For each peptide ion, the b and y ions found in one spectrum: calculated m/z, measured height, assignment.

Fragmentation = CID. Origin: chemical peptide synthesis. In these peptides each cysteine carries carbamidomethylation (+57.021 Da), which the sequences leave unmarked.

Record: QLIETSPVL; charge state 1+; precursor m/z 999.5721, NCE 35
328.223(22) (y3)
355.234(5) (b3)
415.255(16) (y4)
484.277(13) (b4)
516.303(8) (y5)
585.324(19) (b5)
645.345(18) (y6)
672.356(100) (b6)
758.429(24) (y7)
769.409(4) (b7)
868.477(51) (b8)
871.513(1) (y8)

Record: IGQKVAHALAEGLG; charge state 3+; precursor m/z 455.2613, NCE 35
171.113(1) (b2)
189.123(1) (y2)
214.137(1) (b4 2+)
246.145(1) (y3)
299.171(2) (b3)
299.190(2) (b6 2+)
375.187(1) (y4)
384.206(4) (y8 2+)
403.238(4) (b8 2+)
419.725(2) (y9 2+)
427.266(8) (b4)
446.225(12) (y5)
469.259(1) (y10 2+)
495.298(2) (b10 2+)
526.335(1) (b5)
533.306(1) (y11 2+)
559.309(4) (y6)
559.819(4) (b11 2+)
588.330(100) (b12 2+)
597.336(2) (y12 2+)
625.846(3) (y13 2+)
630.346(1) (y7)
644.872(51) (b13 2+)
734.431(1) (b7)
767.405(1) (y8)
838.442(1) (y9)
918.552(1) (b9)
937.510(1) (y10)

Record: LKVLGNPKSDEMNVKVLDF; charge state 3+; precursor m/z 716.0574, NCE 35
242.186(6) (b2)
256.184(2) (b5 2+)
281.113(4) (y2)
311.184(1) (y5 2+)
313.205(1) (b6 2+)
341.255(6) (b3)
394.197(2) (y3)
454.339(6) (b4)
469.295(2) (b9 2+)
483.260(2) (y8 2+)
493.266(1) (y4)
511.360(3) (b5)
526.809(5) (b10 2+)
547.781(1) (y9 2+)
591.330(5) (b11 2+)
605.295(3) (y10 2+)
621.361(9) (y5)
625.403(9) (b6)
648.811(4) (y11 2+)
656.850(5) (b12 2+)
720.429(1) (y6)
722.456(1) (b7)
761.385(7) (y13 2+)
763.406(13) (b14 2+)
818.406(5) (y14 2+)
827.453(6) (b15 2+)
834.472(7) (y7)
846.917(28) (y15 2+)
850.551(4) (b8)
876.987(8) (b16 2+)
903.459(35) (y16 2+)
933.529(18) (b17 2+)
937.583(2) (b9)
952.993(100) (y17 2+)
965.512(5) (y8)
991.043(12) (b18 2+)
1052.610(2) (b10)
1094.555(2) (y9)
1181.652(1) (b11)
1209.582(1) (y10)
1296.614(1) (y11)
1312.693(1) (b12)
1521.762(1) (y13)
1525.804(1) (b14)

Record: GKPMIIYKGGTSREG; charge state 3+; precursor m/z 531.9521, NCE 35
181.095(1) (y3 2+)
186.124(4) (b2)
205.082(1) (y2)
264.154(1) (b5 2+)
275.135(1) (y5 2+)
283.176(2) (b3)
332.156(1) (y7 2+)
361.183(1) (y3)
396.204(1) (y8 2+)
402.228(1) (b7 2+)
414.217(1) (b4)
448.215(2) (y4)
466.275(6) (b8 2+)
523.297(12) (b10 2+)
527.301(1) (b5)
549.263(1) (y5)
590.820(3) (y11 2+)
606.284(1) (y6)
617.337(1) (b12 2+)
640.385(1) (b6)
656.340(2) (y12 2+)
663.306(3) (y7)
695.387(1) (b13 2+)
704.866(100) (y13 2+)
759.909(1) (b14 2+)
791.401(1) (y8)
803.448(1) (b7)
931.543(1) (b8)
954.464(1) (y9)
988.565(1) (b9)
1067.548(1) (y10)
1146.634(1) (b11)
1180.632(1) (y11)

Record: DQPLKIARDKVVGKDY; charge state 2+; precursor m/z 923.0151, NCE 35
297.108(1) (y2)
341.146(1) (b3)
425.203(3) (y3)
454.230(2) (b4)
461.777(1) (b8 2+)
482.225(14) (y4)
519.291(1) (b9 2+)
575.814(1) (y10 2+)
581.293(14) (y5)
582.325(6) (b5)
583.338(2) (b10 2+)
632.872(3) (b11 2+)
680.361(8) (y6)
682.406(13) (b12 2+)
695.409(4) (b6)
696.404(5) (y12 2+)
710.917(10) (b13 2+)
752.946(2) (y13 2+)
766.446(33) (b7)
774.965(69) (b14 2+)
801.472(50) (y14 2+)
808.456(24) (y7)
832.478(100) (b15 2+)
865.502(75) (y15 2+)
923.483(1) (y8)
1037.574(23) (b9)
1079.584(4) (y9)
1150.621(15) (y10)
1165.669(12) (b10)
1263.706(13) (y11)
1264.737(29) (b11)
1363.806(23) (b12)
1391.801(4) (y12)
1420.827(6) (b13)
1504.885(1) (y13)
1548.922(1) (b14)
1601.937(2) (y14)

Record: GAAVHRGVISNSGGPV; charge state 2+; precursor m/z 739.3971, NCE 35
215.139(7) (y2)
272.160(7) (y3)
299.171(3) (b4)
329.182(3) (y4)
374.714(1) (b8 2+)
416.214(8) (y5)
431.256(2) (b9 2+)
436.230(12) (b5)
474.772(1) (b10 2+)
530.257(5) (y6)
531.794(8) (b11 2+)
575.310(18) (b12 2+)
590.315(26) (y12 2+)
592.331(25) (b6)
603.821(18) (b13 2+)
617.289(26) (y7)
632.331(50) (b14 2+)
639.849(18) (y13 2+)
649.353(7) (b7)
675.368(11) (y14 2+)
680.858(28) (b15 2+)
730.373(100) (y8)
748.421(45) (b8)
829.441(3) (y9)
861.505(76) (b9)
886.463(14) (y10)
948.537(10) (b10)
1042.564(25) (y11)
1062.580(31) (b11)
1149.612(6) (b12)
1179.623(22) (y12)
1206.634(9) (b13)
1263.655(25) (b14)
1278.691(2) (y13)
1349.728(1) (y14)

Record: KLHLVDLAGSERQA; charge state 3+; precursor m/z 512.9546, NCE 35
190.126(1) (b3 2+)
218.114(1) (y2)
242.186(1) (b2)
246.668(1) (b4 2+)
252.132(1) (y4 2+)
295.648(2) (y5 2+)
296.202(3) (b5 2+)
324.159(4) (y6 2+)
353.716(7) (b6 2+)
359.678(5) (y7 2+)
374.215(5) (y3)
379.245(2) (b3)
410.258(21) (b7 2+)
416.220(3) (y8 2+)
445.777(100) (b8 2+)
474.287(17) (b9 2+)
492.329(3) (b4)
503.257(10) (y4)
517.803(3) (b10 2+)
523.267(1) (y10 2+)
579.809(1) (y11 2+)
582.325(4) (b11 2+)
590.289(11) (y5)
591.398(7) (b5)
647.311(52) (y6)
648.339(18) (y12 2+)
660.375(5) (b12 2+)
704.881(1) (y13 2+)
706.425(5) (b6)
718.348(11) (y7)
724.404(8) (b13 2+)
819.509(7) (b7)
831.432(1) (y8)
890.546(6) (b8)
946.459(1) (y9)
947.567(2) (b9)
1034.599(1) (b10)
1045.527(1) (y10)
1158.611(1) (y11)
1163.642(1) (b11)

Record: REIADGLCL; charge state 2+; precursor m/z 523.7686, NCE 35
286.151(1) (b2)
292.133(45) (y2)
293.153(5) (b5 2+)
321.664(1) (b6 2+)
378.206(18) (b7 2+)
399.235(7) (b3)
405.217(2) (y3)
458.221(100) (b8 2+)
462.238(6) (y4)
470.272(11) (b4)
577.265(6) (y5)
585.299(10) (b5)
642.321(4) (b6)
648.302(5) (y6)
755.405(71) (b7)
761.386(1) (y7)
890.429(1) (y8)
915.435(23) (b8)

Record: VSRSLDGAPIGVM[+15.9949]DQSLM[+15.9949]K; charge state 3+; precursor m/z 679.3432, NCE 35
294.148(8) (y2)
343.209(1) (b3)
358.190(1) (b7 2+)
369.179(1) (y6 2+)
393.709(2) (b8 2+)
407.232(6) (y3)
430.241(2) (b4)
442.235(9) (b9 2+)
442.696(16) (y7 2+)
492.230(9) (y8 2+)
494.264(22) (y4)
498.777(14) (b10 2+)
520.741(27) (y9 2+)
527.288(12) (b11 2+)
543.325(1) (b5)
576.822(15) (b12 2+)
577.283(7) (y10 2+)
622.323(7) (y5)
625.810(100) (y11 2+)
650.340(21) (b13 2+)
658.352(32) (b6)
661.328(9) (y12 2+)
689.839(2) (y13 2+)
707.853(10) (b14 2+)
715.373(2) (b7)
737.350(24) (y6)
747.352(2) (y14 2+)
771.883(23) (b15 2+)
786.410(64) (b8)
803.894(1) (y15 2+)
815.399(7) (b16 2+)
847.410(1) (y16 2+)
871.941(17) (b17 2+)
883.463(1) (b9)
884.385(40) (y7)
925.461(1) (y17 2+)
945.458(34) (b18 2+)
968.977(1) (y18 2+)
983.454(10) (y8)
996.547(25) (b10)
1040.475(35) (y9)
1053.569(8) (b11)
1152.637(4) (b12)
1153.559(4) (y10)
1250.612(4) (y11)
1299.673(1) (b13)
1414.699(1) (b14)

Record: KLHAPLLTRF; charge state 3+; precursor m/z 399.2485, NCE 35
166.086(3) (y1)
190.126(1) (b3 2+)
212.121(2) (y3 2+)
225.645(4) (b4 2+)
242.186(1) (b2)
268.663(10) (y4 2+)
274.171(11) (b5 2+)
322.187(29) (y2)
325.205(1) (y5 2+)
330.713(82) (b6 2+)
373.732(100) (y6 2+)
379.245(25) (b3)
387.255(85) (b7 2+)
409.250(6) (y7 2+)
423.235(52) (y3)
437.779(2) (b8 2+)
450.282(30) (b4)
477.780(4) (y8 2+)
534.322(8) (y9 2+)
536.319(79) (y4)
547.335(1) (b5)
649.403(14) (y5)
660.419(4) (b6)
746.456(8) (y6)
773.503(1) (b7)
817.493(1) (y7)

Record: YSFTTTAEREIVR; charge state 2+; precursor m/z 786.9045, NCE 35
251.103(6) (b2)
274.187(7) (y2)
387.271(45) (y3)
398.171(3) (b3)
401.233(7) (y6 2+)
436.751(9) (y7 2+)
487.275(14) (y8 2+)
499.219(11) (b4)
516.314(42) (y4)
529.251(6) (b9 2+)
537.799(18) (y9 2+)
588.323(13) (y10 2+)
593.772(5) (b10 2+)
600.266(5) (b5)
650.314(2) (b11 2+)
661.857(38) (y11 2+)
672.415(65) (y5)
701.314(4) (b6)
705.373(24) (y12 2+)
772.351(18) (b7)
801.458(5) (y6)
872.495(9) (y7)
901.394(5) (b8)
973.543(8) (y8)
1057.495(98) (b9)
1074.590(8) (y9)
1175.638(4) (y10)
1186.537(59) (b10)
1299.622(32) (b11)
1322.706(1) (y11)
1398.690(100) (b12)
1409.738(1) (y12)